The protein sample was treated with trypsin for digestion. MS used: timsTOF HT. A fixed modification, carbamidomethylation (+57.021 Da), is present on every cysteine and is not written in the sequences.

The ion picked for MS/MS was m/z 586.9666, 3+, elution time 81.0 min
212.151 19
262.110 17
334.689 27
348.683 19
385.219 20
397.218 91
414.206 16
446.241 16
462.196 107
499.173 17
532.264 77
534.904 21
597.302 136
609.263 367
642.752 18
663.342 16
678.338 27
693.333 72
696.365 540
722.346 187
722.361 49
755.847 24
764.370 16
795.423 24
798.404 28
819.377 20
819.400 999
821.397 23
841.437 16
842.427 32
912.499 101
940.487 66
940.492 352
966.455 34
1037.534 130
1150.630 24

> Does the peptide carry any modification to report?
Yes, as follows: deamidation on N13.

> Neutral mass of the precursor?
It is 1757.878 Da, since (m/z − 1.00728) × 3 gives that value.

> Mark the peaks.
b6++: 348.683
b3+: 385.219
b7++: 397.218
y4+: 462.196
y9++: 532.264
b5+: 597.302
y5+: 609.263
b6+: 696.365
y6+: 722.346
b13++: 764.370
y7+: 819.400
a8+: 912.499
b8+: 940.487
y8+: 966.455
b9+: 1037.534
b10+: 1150.630

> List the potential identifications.
LDRPDVPFPLFDN[Deamidated]GR
Certainty: 95%
Not ruled out: none in contention

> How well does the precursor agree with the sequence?
Expected m/z 586.9652; deviation +2.4 ppm.